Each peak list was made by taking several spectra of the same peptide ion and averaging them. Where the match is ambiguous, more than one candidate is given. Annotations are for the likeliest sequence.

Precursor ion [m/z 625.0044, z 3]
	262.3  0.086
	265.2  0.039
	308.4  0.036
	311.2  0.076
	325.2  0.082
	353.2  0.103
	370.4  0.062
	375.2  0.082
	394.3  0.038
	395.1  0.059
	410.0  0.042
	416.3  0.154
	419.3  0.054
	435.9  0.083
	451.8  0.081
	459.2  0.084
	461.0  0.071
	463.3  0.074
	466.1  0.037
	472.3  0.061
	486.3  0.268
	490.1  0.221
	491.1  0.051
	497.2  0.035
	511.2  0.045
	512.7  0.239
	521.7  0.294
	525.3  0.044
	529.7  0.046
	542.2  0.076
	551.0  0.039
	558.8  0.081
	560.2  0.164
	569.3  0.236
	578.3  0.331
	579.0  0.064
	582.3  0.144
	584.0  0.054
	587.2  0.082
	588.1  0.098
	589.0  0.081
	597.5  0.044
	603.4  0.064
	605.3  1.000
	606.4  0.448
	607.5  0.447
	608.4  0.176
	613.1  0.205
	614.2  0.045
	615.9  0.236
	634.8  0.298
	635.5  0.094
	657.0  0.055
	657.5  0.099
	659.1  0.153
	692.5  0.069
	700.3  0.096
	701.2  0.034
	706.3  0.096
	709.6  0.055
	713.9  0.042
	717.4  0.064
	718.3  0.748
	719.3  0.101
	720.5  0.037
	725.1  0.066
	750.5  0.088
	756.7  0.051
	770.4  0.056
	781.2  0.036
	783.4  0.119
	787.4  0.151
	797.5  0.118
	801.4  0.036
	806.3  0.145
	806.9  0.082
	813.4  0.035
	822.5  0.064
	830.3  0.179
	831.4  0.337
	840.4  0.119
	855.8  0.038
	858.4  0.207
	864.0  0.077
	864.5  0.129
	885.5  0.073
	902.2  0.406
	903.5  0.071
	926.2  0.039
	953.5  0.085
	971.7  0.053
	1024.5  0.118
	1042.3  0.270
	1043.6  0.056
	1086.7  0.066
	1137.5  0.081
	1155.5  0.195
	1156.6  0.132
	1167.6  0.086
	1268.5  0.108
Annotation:
y2+: 262.3
y3+: 375.2
y4+: 490.1
y5+: 605.3
y6+: 718.3
y7+: 831.4
y7++: 416.3
y8+: 902.2
y8++: 451.8
y10+: 1086.7
y12++: 657.5
y13++: 713.9
b5+: 560.2
b6+: 659.1
b7+: 787.4
b8+: 858.4
b9++: 486.3
b10+: 1042.3
b10++: 521.7
b11+: 1155.5
b11++: 578.3
b12+: 1268.5
b12++: 634.8
b13++: 692.5
b15++: 806.3
b16++: 864.0
y5-H2O+: 587.2
y5-NH3+: 588.1
y6-H2O+: 700.3
y7-H2O+: 813.4
b5-H2O+: 542.2
b8-H2O+: 840.4
b10-H2O+: 1024.5
b10-H2O++: 512.7
b11-H2O++: 569.3
b15-H2O++: 797.5
y4+ isotope: 491.1
y5+ isotope: 606.4
y6-H2O+ isotope: 701.2
y6+ isotope: 719.3
b11+ isotope: 1156.6
Hits:
- VDTMIVQAIALLDDLDK, probability 99%
Molecular formula: C82H141N19O28S | Matched intensity: 63% | Protein's organism: Schizosaccharomyces pombe | Order not shown by the fragments: V1-M4

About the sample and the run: Taxon: Schizosaccharomyces pombe. MS2 fragmentation method: CID. Fragment masses are of low resolution, good to about 0.5 m/z.